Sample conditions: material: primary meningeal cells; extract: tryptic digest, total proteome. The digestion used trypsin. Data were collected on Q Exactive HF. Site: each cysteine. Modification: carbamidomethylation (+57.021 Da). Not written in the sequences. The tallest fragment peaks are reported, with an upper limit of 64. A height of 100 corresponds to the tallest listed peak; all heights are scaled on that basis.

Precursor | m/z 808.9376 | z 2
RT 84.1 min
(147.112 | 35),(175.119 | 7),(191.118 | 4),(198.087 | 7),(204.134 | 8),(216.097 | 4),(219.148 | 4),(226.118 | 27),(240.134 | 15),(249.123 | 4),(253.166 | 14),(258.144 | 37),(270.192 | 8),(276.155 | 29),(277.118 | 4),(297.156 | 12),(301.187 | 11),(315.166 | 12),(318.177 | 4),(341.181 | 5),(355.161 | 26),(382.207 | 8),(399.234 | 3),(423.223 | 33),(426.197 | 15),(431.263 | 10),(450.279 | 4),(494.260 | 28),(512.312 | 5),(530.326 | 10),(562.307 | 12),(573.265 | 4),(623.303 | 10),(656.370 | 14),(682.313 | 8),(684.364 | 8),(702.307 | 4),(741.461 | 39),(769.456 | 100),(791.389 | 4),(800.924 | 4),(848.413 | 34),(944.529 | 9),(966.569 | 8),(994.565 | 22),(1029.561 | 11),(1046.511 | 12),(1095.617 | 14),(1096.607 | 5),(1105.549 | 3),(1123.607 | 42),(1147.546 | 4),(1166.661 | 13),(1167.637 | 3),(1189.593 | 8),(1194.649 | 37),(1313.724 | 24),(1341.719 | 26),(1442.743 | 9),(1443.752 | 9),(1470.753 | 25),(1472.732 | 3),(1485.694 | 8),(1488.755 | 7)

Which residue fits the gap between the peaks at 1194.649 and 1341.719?
The two peaks differ by 147.070; this matches phenylalanine (F), residue mass 147.068.

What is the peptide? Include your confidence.
IRELGSLPQEAFEK 0.99

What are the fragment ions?
147.112	y_1 +K
276.155	y_2 +E
423.223	y_3 +F
494.260	y_4 +A
623.303	y_5 +E
848.413	y_7 +PQ
1105.549	y_10 +GSL
270.192	b_2 +IR
399.234	b_3 +E
656.370	b_6 +LGS
769.456	b_7 +L
994.565	b_9 +PQ
1123.607	b_10 +E
562.307	b_10^2
1194.649	b_11 +A
1341.719	b_12 +F
1470.753	b_13 +E
258.144	y_2-H2O
253.166	b_2-NH3
382.207	b_3-NH3
741.461	a_7
966.569	a_9
1095.617	a_10
1313.724	a_12
226.118	int(PQ)
249.123	int(FE-CO)
277.118	int(FE)
355.161	int(PQE)
426.197	int(PQEA)
573.265	int(PQEAF)
702.307	int(PQEAFE)

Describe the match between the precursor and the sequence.
Taking 808.9358 as the calculated m/z, the error equals +2.3 ppm.

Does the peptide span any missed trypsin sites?
1, C-terminal to R2.